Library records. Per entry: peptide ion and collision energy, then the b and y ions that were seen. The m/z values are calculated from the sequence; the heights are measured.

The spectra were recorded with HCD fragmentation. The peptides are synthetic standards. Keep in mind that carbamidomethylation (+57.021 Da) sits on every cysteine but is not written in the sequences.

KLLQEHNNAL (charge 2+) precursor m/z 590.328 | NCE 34
> 132.1019	17 y1
> 203.1390	8 y2
> 242.1863	13 b2
> 317.1819	3 y3
> 355.2704	10 b3
> 375.2189	12 b6^2
> 431.2249	3 y4
> 432.2403	44 b7^2
> 483.3289	3 b4
> 489.2618	100 b8^2
> 524.7803	55 b9^2
> 568.2838	13 y5
> 612.3715	5 b5
> 697.3264	6 y6
> 749.4304	18 b6
> 825.3849	6 y7
> 863.4734	5 b7
> 938.4690	17 y8
> 977.5163	3 b8
> 1051.5531	9 y9

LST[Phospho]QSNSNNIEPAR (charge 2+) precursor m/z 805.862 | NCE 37
> 175.1190	24 y1
> 201.1234	11 b2
> 246.1561	3 y2
> 343.2088	100 y3
> 382.1374	5 b3
> 472.2514	46 y4
> 510.1960	3 b4
> 699.3784	16 y6
> 813.4213	20 y7
> 900.4534	32 y8
> 1014.4963	41 y9
> 1101.5283	62 y10
> 1229.5869	14 y11

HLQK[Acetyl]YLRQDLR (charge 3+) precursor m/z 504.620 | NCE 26
> 175.1190	3 y1
> 251.1503	17 b2
> 288.2030	65 y2
> 491.2851	2 b7^2
> 567.3250	4 y8^2
> 612.8278	100 b9^2
> 631.3542	46 y9^2
> 669.3699	3 b10^2
> 687.8962	39 y10^2

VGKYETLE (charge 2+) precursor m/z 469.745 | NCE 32
> 148.0604	100 y1
> 157.0972	7 b2
> 261.1445	25 y2
> 285.1921	10 b3
> 339.6765	4 b6^2
> 448.2554	9 b4
> 577.2980	10 b5
> 678.3457	53 b6
> 782.3931	8 y6
> 791.4298	14 b7
> 839.4146	32 y7

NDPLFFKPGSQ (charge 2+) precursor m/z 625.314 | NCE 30
> 147.0764	25 y1
> 230.0771	26 b2
> 234.1084	8 y2
> 327.1299	29 b3
> 388.1827	79 y4
> 440.2140	8 b4
> 510.7793	100 y9^2
> 516.2776	34 y5
> 568.2928	3 y10^2
> 587.2824	8 b5
> 663.3461	56 y6
> 734.3508	3 b6
> 810.4145	100 y7
> 923.4985	27 y8
> 1020.5513	32 y9
> 1103.5520	3 b10

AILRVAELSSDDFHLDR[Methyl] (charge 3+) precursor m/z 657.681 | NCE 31
> 185.1284	18 b2
> 189.1346	79 y1
> 277.6559	67 y4^2
> 304.1616	26 y2
> 351.1901	63 y5^2
> 377.2345	5 b7^2
> 408.7036	25 y6^2
> 417.2456	76 y3
> 433.7766	4 b8^2
> 454.3136	4 b4
> 466.2170	17 y7^2
> 477.2926	4 b9^2
> 509.7331	28 y8^2
> 553.2491	28 y9^2
> 553.3820	3 b5
> 554.3045	74 y4
> 609.7911	11 y10^2
> 624.4191	25 b6
> 635.8355	4 b12^2
> 701.3729	38 y5
> 753.4617	100 b7
> 777.8992	15 b14^2
> 816.3999	33 y6
> 866.5458	54 b8
> 891.9547	14 b16^2
> 893.9578	21 y15^2
> 931.4268	33 y7
> 953.5778	23 b9
> 1018.4589	44 y8
> 1040.6099	9 b10
> 1105.4908	40 y9
> 1155.6368	22 b11
> 1270.6637	55 b12
> 1417.7322	19 b13

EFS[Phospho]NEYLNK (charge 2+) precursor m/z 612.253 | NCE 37
> 147.1128	36 y1
> 261.1557	100 y2
> 277.1183	3 b2
> 374.2398	40 y3
> 537.3031	31 y4
> 666.3457	12 y5
> 780.3887	6 y6
> 947.3870	2 y7

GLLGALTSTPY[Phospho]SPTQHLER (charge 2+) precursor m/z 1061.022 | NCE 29
> 171.1128	2 b2
> 175.1190	9 y1
> 284.1969	3 b3
> 304.1616	4 y2
> 341.2183	7 b4
> 412.2554	33 b5
> 417.2456	9 y3
> 525.3395	18 b6
> 554.3045	9 y4
> 626.3872	13 b7
> 654.2927	16 y10^2
> 682.3631	4 y5
> 713.4192	3 b8
> 798.8563	5 y13^2
> 814.4669	3 b9
> 880.4636	16 y7
> 919.4277	7 y16^2
> 967.4955	14 y8
> 975.9697	4 y17^2
> 1307.5780	100 y10
> 1408.6256	26 y11
> 1495.6577	23 y12
> 1596.7053	25 y13
> 1709.7894	4 y14

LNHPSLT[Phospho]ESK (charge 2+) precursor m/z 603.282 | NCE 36
> 147.1128	29 y1
> 228.1343	17 b2
> 234.1448	76 y2
> 363.1874	8 y3
> 365.1932	100 b3
> 841.3703	20 y7

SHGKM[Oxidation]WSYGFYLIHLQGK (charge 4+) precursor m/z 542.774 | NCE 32
> 147.1128	14 y1
> 204.1343	24 y2
> 225.0982	81 b2
> 291.6715	52 y5^2
> 332.1928	29 y3
> 348.2136	14 y6^2
> 372.1683	10 b6^2
> 415.6843	5 b7^2
> 445.2769	52 y4
> 486.2873	14 y8^2
> 559.8215	14 y9^2
> 582.3358	100 y5
> 588.3322	48 y10^2
> 599.2609	19 b10^2
> 648.6661	14 y16^3
> 669.8639	33 y11^2
> 680.7926	24 b11^2
> 695.4199	57 y6
> 713.3799	14 y12^2
> 737.3347	14 b12^2
> 808.5040	38 y7
> 971.5673	19 y8
> 1175.6571	5 y10

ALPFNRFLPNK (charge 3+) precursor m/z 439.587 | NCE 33
> 147.1128	53 y1
> 185.1284	40 b2
> 261.1557	39 y2
> 358.2085	100 y3
> 444.7561	19 y7^2
> 471.2926	5 y4
> 518.2903	60 y8^2
> 566.8167	84 y9^2
> 774.4621	6 y6
> 888.5050	29 y7
> 959.5461	6 b8
> 1035.5735	26 y8

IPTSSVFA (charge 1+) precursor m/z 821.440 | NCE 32
> 211.1441	83 b2
> 237.1234	56 y2
> 312.1918	65 b3
> 399.2238	50 b4
> 486.2558	94 b5
> 585.3243	100 b6
> 708.3563	83 y7
> 732.3926	31 b7

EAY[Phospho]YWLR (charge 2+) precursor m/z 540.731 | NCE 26
> 175.1190	54 y1
> 201.0870	6 b2
> 288.2030	71 y2
> 440.6913	3 y5^2
> 444.1166	2 b3
> 474.2823	100 y3
> 476.2098	14 y6^2
> 637.3456	63 y4
> 880.3753	49 y5
> 951.4124	5 y6